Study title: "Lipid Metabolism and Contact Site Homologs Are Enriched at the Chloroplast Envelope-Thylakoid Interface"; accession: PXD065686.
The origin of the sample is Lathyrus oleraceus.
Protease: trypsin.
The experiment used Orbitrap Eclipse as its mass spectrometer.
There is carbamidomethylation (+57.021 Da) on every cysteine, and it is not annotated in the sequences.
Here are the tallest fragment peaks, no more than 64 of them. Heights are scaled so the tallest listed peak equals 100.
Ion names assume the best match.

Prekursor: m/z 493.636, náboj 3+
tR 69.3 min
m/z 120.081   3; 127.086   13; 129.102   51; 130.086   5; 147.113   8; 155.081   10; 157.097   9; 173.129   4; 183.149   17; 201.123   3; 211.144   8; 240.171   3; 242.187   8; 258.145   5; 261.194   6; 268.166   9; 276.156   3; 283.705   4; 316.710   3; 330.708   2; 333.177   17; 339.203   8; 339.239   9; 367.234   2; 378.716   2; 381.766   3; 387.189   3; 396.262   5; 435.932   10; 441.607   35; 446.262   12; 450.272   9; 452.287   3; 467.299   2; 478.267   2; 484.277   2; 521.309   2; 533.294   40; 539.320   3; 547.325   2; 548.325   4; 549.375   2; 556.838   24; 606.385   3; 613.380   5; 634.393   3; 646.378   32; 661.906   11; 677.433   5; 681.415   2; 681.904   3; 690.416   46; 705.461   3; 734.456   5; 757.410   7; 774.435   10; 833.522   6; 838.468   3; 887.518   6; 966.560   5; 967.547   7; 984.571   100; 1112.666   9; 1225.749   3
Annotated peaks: int GP-28 127.086; a2 129.102; y1-17 130.086; y1 147.113; int GP 155.081; b2 157.097; int IS-28 173.129; int PL-28 183.149; int IS 201.123; int PL 211.144; int LK 242.187; y2-18 258.145; int GPL 268.166; y2 276.156; y3 333.177; int PLQ 339.203; a4 339.239; b4 367.234; y7-18^2 378.716; int SLGE 387.189; int GPLK 396.262; y12^3 441.607; y4 446.262; int PLQI 452.287; int KPLQ 467.299; y9-17^2 484.277; y5 533.294; int PLQIS 539.320; y10-17^2 548.325; int PLKPL 549.375; y10^2 556.838; y11^2 613.380; y6 646.378; y12^2 661.906; int PLKPLQ 677.433; y13-18^2 681.415; y13-17^2 681.904; y13^2 690.416; b7 705.461; y7-17 757.410; y7 774.435; b8 833.522; y8 887.518; y9-18 966.560; y9-17 967.547; y9 984.571; y10 1112.666; y11 1225.749
Best candidate: VGPLKPLQISLGEK
Assignment confidence: 99%
Other contenders: none found
Mods: none; Monoisotopic mass: 1477.8868 Da; Backbone bonds with an ion: 13 of 13; Source protein: Uncharacterized protein (KIW84_070139, A0A9D4ZU21); Protein positions: 198-211